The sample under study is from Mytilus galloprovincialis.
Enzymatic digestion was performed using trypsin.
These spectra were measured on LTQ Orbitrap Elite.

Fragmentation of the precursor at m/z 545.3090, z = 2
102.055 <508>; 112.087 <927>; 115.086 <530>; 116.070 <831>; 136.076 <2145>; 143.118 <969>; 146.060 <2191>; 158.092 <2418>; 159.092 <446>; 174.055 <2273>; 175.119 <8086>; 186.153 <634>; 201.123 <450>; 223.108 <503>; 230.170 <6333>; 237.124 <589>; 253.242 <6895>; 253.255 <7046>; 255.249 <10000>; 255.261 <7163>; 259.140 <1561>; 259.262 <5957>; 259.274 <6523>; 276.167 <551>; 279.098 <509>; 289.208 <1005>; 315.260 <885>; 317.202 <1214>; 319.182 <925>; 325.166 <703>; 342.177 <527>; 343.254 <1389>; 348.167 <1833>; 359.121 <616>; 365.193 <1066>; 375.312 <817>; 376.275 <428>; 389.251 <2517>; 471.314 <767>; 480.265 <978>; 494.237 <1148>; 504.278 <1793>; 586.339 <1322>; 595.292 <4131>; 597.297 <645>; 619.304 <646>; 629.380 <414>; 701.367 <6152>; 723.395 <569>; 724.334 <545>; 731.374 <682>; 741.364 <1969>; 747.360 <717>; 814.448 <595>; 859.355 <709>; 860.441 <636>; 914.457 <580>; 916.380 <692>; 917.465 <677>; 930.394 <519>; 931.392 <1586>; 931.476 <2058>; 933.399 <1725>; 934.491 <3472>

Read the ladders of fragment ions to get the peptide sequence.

The precursor ion (m/z 545.3090, charge 2+) has a neutral mass of 1088.603 Da.

Start at 19.018 (water plus a proton) and follow the y series from the C-terminus:
y1 175.119: +156.101 = R
y2 276.167: +101.048 = T
y3 389.251: +113.084 = L/I
y4 504.278: +115.027 = D
y5 619.304: +115.026 = D
y6 747.360: +128.056 = Q
Step from the last y ion to MH+: 342.25 = L/I with the terminal +229.16

b ladder from the N-terminus, baseline proton = 1.007:
b1 343.254: +342.247 = L/I with the terminal +229.16
b2 471.314: +128.060 = Q
b3 586.339: +115.025 = D
b4 701.367: +115.028 = D
b5 814.448: +113.081 = L/I
Taking water and the last b ion from MH+ leaves 257.15 = possibly R + T (order not shown)

The peptide (tmt)-LQDDLTR is the match, with a theoretical mass of 1088.603 Da. These steps cannot tell L from I.

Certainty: 99%
Assignments:
175.119	y1
276.167	y2
389.251	y3
504.278	y4
619.304	y5
747.360	y6
343.254	b1
471.314	b2
586.339	b3
701.367	b4
814.448	b5
158.092	y1-NH3
259.140	y2-NH3
315.260	a1
359.121	QDD internal
112.087	R-NH3 immonium
230.170	intact tag